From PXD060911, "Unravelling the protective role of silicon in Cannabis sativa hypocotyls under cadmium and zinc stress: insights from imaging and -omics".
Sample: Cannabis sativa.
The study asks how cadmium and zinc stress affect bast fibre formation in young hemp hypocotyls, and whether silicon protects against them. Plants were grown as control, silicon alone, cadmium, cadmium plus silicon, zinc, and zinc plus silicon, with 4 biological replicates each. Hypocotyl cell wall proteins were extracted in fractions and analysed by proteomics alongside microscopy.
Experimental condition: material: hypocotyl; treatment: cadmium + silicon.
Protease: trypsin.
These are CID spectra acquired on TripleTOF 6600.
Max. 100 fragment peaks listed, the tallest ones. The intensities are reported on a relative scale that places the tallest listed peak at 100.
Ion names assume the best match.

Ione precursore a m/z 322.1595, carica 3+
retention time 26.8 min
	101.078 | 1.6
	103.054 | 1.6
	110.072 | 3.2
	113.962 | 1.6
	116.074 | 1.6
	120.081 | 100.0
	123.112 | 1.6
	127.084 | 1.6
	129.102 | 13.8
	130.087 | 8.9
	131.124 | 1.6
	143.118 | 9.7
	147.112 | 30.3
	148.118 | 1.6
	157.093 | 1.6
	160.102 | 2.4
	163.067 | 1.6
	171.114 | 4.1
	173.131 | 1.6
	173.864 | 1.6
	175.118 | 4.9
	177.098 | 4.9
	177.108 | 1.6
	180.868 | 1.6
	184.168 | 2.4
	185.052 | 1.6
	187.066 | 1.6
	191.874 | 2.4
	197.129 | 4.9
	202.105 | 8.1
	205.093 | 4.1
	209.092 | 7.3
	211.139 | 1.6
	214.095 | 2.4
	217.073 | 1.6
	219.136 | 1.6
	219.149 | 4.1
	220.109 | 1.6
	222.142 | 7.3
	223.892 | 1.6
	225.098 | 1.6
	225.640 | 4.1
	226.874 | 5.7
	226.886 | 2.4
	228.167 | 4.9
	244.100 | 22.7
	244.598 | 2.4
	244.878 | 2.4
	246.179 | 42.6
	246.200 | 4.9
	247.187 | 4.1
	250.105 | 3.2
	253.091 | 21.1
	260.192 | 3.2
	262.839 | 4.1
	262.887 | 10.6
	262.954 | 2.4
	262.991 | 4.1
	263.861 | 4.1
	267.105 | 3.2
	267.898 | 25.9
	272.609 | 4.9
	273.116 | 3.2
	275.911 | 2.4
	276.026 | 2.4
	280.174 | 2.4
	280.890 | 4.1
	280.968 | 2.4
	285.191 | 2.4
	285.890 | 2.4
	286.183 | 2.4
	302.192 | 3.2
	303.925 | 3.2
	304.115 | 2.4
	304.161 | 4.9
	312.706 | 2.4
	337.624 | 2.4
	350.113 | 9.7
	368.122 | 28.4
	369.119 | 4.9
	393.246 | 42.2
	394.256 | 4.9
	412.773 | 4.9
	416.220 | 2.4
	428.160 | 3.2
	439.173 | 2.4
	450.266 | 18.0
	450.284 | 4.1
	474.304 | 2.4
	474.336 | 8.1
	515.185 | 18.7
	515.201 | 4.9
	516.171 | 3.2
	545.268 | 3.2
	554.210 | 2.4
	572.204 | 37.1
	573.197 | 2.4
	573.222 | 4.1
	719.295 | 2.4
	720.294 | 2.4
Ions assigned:
| m/z | ion |
|---|---|
| 147.112 | y1 +K |
| 246.179 | y2 +V |
| 393.246 | y3 +F |
| 197.129 | y3²⁺ |
| 450.266 | y4 +G |
| 225.640 | y4²⁺ |
| 253.091 | b2 +DH |
| 368.122 | b3 +D |
| 515.185 | b4 +F |
| 572.204 | b5 +G |
| 129.102 | y1-H2O |
| 130.087 | y1-NH3 |
| 228.167 | y2-H2O |
| 350.113 | b3-H2O |
| 225.098 | a2 |
| 304.161 | internal GFV |
| 110.072 | immonium H |
| 120.081 | immonium F |
ID: DHDFGFVK
ID confidence: 98%
Elemental formula: C45H61N11O13 | Error: +12.0 ppm | Explained intensity: 56% | Precursor neutral mass: 963.457 Da